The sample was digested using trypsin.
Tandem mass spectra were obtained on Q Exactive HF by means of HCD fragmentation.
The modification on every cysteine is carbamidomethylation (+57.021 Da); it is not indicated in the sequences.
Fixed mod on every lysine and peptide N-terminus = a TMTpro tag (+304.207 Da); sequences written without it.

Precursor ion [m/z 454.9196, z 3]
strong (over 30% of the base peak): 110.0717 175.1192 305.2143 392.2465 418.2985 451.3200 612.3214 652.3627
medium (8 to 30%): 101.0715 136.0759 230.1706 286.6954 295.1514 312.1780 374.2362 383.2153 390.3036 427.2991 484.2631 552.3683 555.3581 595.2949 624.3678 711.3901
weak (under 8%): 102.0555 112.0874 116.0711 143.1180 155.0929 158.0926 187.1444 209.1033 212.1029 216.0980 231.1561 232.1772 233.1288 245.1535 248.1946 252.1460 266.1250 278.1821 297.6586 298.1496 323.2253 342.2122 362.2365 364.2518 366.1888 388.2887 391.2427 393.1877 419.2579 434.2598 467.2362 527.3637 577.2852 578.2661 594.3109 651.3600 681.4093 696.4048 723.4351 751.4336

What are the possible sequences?
SPYVQTAHR
Probability: 0.99

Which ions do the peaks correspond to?
101.0715  imm Q
110.0717  imm H
112.0874  imm R-NH3
136.0759  imm Y
158.0926  y1-NH3
175.1192  y1
209.1033  internal-AH
295.1514  y2-NH3
297.6586  y5-H2O²⁺
298.1496  y5-NH3²⁺
305.2143  intact tag
312.1780  y2
364.2518  a1
366.1888  y3-NH3
383.2153  y3
392.2465  b1
467.2362  y4-NH3
484.2631  y4
594.3109  y5-H2O
595.2949  y5-NH3
612.3214  y5
624.3678  a3
652.3627  b3
711.3901  y6
723.4351  a4
751.4336  b4